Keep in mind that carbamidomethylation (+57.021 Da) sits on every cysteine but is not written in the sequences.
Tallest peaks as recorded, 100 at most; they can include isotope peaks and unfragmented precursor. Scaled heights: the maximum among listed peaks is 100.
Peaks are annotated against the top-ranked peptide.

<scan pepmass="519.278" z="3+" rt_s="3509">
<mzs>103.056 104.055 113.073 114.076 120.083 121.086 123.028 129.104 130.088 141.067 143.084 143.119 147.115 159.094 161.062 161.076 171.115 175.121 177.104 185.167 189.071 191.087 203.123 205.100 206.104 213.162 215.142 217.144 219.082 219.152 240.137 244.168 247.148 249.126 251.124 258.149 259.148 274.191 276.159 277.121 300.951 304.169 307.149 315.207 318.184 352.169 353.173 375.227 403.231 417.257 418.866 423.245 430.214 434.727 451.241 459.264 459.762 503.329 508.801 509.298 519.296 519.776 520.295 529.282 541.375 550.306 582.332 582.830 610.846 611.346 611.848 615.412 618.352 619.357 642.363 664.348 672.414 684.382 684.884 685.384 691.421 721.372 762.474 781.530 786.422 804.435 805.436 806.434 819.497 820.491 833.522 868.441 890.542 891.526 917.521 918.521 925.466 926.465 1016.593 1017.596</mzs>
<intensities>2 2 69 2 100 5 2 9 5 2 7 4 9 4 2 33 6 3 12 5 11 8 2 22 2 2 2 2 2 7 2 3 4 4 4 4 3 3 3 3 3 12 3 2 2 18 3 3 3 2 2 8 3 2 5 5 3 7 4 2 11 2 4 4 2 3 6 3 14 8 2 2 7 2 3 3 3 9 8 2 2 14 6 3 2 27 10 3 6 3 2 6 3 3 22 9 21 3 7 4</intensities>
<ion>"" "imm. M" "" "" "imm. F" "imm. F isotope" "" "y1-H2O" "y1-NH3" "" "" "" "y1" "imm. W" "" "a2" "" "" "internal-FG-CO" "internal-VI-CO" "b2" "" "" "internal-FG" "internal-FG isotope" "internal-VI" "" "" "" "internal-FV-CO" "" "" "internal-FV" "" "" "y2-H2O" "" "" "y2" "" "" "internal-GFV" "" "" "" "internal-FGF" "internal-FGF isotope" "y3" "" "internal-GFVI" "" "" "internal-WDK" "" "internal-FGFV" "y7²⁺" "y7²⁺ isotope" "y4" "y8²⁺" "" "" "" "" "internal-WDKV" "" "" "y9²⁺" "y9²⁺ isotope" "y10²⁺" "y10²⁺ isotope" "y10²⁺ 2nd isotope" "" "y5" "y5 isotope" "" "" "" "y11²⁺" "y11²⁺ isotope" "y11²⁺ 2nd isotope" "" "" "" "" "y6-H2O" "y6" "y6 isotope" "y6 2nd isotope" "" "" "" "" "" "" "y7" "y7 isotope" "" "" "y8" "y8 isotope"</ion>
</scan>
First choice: GMFGFVIWDKVEK (confidence 0.99)
PTMs: none
Molecular formula: C75H110N16O18S
Theoretical neutral mass: 1554.7905 Da
Species: Carnobacterium maltaromaticum
Measured neutral mass: 1554.812 Da
Residues whose order the peaks leave open: G1-M2

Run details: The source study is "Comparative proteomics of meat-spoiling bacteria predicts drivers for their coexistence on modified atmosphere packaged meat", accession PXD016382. Sample details: material: bacterial cells; medium: meat simulation medium; time: exponential growth phase. Protein cleavage by trypsin. Measured on Q Exactive HF-X (HCD).